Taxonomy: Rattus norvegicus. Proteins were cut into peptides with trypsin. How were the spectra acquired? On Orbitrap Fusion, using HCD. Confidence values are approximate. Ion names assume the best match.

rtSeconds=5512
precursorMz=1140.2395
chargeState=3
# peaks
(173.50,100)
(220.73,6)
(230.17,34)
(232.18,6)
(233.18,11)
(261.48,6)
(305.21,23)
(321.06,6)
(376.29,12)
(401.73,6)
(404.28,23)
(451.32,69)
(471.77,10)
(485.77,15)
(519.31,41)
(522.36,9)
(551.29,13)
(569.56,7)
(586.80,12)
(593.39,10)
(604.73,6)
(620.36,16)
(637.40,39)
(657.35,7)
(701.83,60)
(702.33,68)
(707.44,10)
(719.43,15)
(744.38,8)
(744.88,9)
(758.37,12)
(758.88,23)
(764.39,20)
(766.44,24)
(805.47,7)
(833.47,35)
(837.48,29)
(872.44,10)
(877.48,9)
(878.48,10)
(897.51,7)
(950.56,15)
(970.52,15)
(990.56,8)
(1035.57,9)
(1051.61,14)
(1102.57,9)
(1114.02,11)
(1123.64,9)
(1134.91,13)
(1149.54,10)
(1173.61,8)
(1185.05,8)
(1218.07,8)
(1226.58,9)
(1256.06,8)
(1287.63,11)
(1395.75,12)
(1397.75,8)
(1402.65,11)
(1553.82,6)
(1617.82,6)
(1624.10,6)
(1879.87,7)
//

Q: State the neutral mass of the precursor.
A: Mass (neutral) 3417.697 Da, computed as (m/z − 1.00728) × 3.

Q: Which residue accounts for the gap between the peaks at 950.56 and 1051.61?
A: Gap 101.05: threonine (T), residue mass 101.05.

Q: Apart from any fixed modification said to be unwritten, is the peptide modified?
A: Yes: a TMTpro tag on the N-terminus and a TMTpro tag on K26.

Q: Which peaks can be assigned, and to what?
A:
451.32: y1 +K[TMTpro]
637.40: y2 +W
766.44: y3 +E
837.48: y4 +A
950.56: y5 +I
1051.61: y6 +T
1395.75: y10
404.28: b1 +[TMTpro]-V
519.31: b2 +D
620.36: b3 +T
719.43: b4 +V
833.47: b5 +N
970.52: b6 +H
485.77: b6²⁺
551.29: b7²⁺ +M
586.80: b8²⁺ +A
1287.63: b9 +D
1402.65: b10 +D
701.83: b10²⁺
758.37: b11²⁺ +L
1226.58: b21-NH3²⁺
376.29: a1
805.47: a5
305.21: cleaved tag
702.33: b10²⁺ M+1

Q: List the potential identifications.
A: [TMTpro]-VDTVNHMADDLINSGHSDAATIAEWK[TMTpro] - confident, 99%

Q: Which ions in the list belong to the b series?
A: b1, b2, b3, b4, b5, b6, b7, b8, b9, b10 and b11.

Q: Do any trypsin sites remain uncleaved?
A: It has none.

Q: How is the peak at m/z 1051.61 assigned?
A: The peak at m/z 1051.61 belongs to y6, i.e. the last 6 residues (TIAEWK), charge 1+.

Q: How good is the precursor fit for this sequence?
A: -4.5 ppm, based on a calculated m/z of 1140.2446.